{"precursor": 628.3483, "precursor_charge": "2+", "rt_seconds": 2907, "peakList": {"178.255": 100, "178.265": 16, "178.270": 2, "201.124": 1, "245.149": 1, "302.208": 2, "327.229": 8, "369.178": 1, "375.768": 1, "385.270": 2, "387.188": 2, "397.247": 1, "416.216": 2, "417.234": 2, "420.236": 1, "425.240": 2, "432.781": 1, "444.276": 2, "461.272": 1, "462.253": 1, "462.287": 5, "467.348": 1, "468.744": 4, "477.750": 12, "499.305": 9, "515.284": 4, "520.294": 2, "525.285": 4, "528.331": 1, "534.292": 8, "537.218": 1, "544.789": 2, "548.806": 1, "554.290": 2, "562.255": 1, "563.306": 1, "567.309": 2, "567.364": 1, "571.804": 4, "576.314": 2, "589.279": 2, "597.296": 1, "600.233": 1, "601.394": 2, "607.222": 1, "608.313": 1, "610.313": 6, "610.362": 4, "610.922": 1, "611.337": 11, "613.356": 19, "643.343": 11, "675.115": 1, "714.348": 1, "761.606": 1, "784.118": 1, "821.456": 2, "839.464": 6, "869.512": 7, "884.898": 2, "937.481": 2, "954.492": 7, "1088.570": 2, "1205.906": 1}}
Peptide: [Acetyl]-SEKKQPVDLGL (prob. 99%)
Modified residues: acetylation on the N-terminus
Elemental formula: C55H94N14O19
Monoisotopic mass: 1254.6820 Da
Intensity explained: 33%
Protein match: 26S proteasome complex subunit SEM1 (SEM1, P60896)
Measured neutral mass: 1254.682 Da
Order taken from the database: S1-E2, P6-V7, G10-L11
Assignments:
| m/z | ion |
|---|---|
| 302.208 | y3 |
| 417.234 | y4 |
| 613.356 | y6 |
| 869.512 | y8 |
| 499.305 | y9²⁺ |
| 387.188 | b3 |
| 515.284 | b4 |
| 643.343 | b5 |
| 839.464 | b7 |
| 420.236 | b7²⁺ |
| 954.492 | b8 |
| 477.750 | b8²⁺ |
| 534.292 | b9²⁺ |
| 369.178 | b3-H2O |
| 821.456 | b7-H2O |
| 468.744 | b8-H2O²⁺ |
| 525.285 | b9-H2O²⁺ |
| 554.290 | b10-NH3²⁺ |
| 425.240 | internal PVDL |

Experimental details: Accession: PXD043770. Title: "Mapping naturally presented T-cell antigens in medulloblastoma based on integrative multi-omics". The analysed material came from Homo sapiens. Recorded for this sample: material: brain tumor tissue; clinical group: medulloblastoma; extract: HLA class I immunoprecipitation (W6/32). Protease digestion: not performed. The measurements used Orbitrap Fusion Lumos as the mass spectrometer and CID for fragmentation.